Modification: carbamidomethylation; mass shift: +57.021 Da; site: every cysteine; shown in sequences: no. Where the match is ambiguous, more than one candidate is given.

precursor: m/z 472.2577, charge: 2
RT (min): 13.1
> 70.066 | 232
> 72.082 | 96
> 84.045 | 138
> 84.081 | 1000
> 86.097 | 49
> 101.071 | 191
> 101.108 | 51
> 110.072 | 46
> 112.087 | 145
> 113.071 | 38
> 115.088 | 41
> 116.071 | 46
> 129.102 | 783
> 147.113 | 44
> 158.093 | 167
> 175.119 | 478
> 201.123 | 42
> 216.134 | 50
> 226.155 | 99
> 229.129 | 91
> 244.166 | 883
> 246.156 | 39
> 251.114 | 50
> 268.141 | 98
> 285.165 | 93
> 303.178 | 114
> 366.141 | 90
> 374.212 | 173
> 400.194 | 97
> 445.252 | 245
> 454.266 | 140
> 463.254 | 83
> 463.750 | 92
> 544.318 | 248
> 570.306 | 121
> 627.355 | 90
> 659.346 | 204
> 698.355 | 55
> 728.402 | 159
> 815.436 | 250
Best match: QRDVAQAR (0.99)
Modified residues: none; Precursor mass error: +1.4 ppm; Explained intensity: 43%; Bond coverage: 7 of 7; From protein: Apoptotic chromatin condensation inducer in the nucleus (ACIN1, Q9UKV3); Location: 611-618; Precursor neutral mass: 942.501 Da; Stretches of unproven order: none
Marked peaks: 175.119 is y1, 246.156 is y2, 374.212 is y3, 445.252 is y4, 544.318 is y5, 659.346 is y6, 815.436 is y7, 285.165 is b2, 400.194 is b3, 570.306 is b5, 698.355 is b6, 158.093 is y1-NH3, 229.129 is y2-NH3, 268.141 is b2-NH3, 101.071 is a1, 463.254 is precursor-H2O++, 463.750 is precursor-NH3++, 72.082 is immonium V, 84.045 is immonium Q-NH3, 112.087 is immonium R-NH3

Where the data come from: Organism: Homo sapiens. Sample details: material: cell line; strain: JHOS4. Digestion enzyme: trypsin. Method used for fragmentation: HCD.